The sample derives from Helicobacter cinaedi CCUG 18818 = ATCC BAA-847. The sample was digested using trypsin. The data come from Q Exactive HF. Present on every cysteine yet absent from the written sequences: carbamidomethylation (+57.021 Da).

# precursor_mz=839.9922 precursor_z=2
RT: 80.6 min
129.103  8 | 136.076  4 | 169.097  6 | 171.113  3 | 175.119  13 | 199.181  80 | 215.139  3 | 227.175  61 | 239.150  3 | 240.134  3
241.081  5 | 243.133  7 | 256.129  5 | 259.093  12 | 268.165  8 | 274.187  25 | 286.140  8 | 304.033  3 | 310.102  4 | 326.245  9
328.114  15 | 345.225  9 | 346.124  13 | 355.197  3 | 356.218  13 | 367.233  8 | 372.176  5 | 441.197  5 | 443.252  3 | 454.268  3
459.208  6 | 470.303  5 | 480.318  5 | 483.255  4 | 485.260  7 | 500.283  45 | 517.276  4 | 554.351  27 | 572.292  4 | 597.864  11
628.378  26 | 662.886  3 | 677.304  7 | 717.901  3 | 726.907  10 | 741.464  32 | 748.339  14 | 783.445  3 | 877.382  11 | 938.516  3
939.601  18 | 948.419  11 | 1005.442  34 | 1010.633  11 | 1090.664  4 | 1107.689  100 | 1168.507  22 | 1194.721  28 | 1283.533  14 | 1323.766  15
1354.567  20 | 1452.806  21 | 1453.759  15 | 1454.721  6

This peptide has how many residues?
The peptide has 15 residues.

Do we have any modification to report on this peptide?
No, none.

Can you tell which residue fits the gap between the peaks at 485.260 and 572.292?
Observed difference: 87.032. Matching residue: serine (S). Residue mass: 87.032.

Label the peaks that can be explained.
169.097	int PA
171.113	int AV
175.119	y1
199.181	a2
215.139	int IE-CO
227.175	b2
241.081	int EE-H2O
243.133	int IE
256.129	int SPA
259.093	int EE
268.165	int PAV
274.187	y2
328.114	int EES-H2O
346.124	int EES
355.197	int KPE
356.218	b3
367.233	int PAVV
372.176	int IEE
454.268	int KPEV
459.208	int IEES
470.303	y8^2
480.318	int PAVVL
483.255	y4-NH3
485.260	b4
500.283	y4
554.351	y10^2
572.292	b5
597.864	y11^2
628.378	y5
717.901	y13-H2O^2
726.907	y13^2
741.464	y6
783.445	y14^2
938.516	b9
939.601	y8
1010.633	y9
1090.664	y10-NH3
1107.689	y10
1194.721	y11
1323.766	y12
1452.806	y13

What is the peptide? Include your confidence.
LIEESPAVVLKPEVR
Chance of being right: 99%
Looks chimeric with: LIVADYGAEACGDAVR [z=2] - b3 326.245, y3 345.225, y5 517.276, y6 677.304, y7 748.339, y8 877.382, y9 948.419, y10 1005.442, y11 1168.507, y12 1283.533, y13 1354.567